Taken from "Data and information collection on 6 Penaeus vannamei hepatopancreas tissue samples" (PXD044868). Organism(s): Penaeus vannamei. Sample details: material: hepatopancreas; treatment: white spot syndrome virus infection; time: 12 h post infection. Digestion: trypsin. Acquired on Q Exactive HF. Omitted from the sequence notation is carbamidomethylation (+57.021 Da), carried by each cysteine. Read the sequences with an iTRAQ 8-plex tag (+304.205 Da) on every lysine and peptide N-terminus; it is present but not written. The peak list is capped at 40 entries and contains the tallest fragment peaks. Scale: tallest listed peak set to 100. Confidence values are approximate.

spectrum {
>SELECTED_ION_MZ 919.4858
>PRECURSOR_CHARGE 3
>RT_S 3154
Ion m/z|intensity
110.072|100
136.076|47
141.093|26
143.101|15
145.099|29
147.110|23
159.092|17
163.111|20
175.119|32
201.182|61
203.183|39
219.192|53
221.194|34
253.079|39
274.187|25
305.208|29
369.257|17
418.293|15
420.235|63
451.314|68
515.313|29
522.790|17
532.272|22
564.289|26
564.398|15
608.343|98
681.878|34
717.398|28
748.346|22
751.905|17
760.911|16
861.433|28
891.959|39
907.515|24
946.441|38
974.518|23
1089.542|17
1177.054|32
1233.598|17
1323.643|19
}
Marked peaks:
m/z 175.119: y_1
m/z 274.187: y_2
m/z 532.272: y_4
m/z 748.346: y_6
m/z 861.433: y_7
m/z 974.518: y_8
m/z 1089.542: y_9
m/z 1323.643: y_11
m/z 369.257: b_1²⁺
m/z 515.313: b_3²⁺
m/z 608.343: b_5²⁺
m/z 681.878: b_6²⁺
m/z 717.398: b_7²⁺
m/z 760.911: b_8²⁺
m/z 891.959: b_10²⁺
m/z 751.905: b_8-H2O²⁺
m/z 136.076: immonium Y
Proposed peptides:
- KYEADFASFDILTDEEVR - 99%
Theoretical neutral mass: 2755.4166 Da | Mass error: +6.9 ppm | Bonds covered: 13 of 17 | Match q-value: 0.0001 | Taxon: Penaeus vannamei | Precursor neutral mass: 2755.436 Da | Cleavage: one end was not made by the enzyme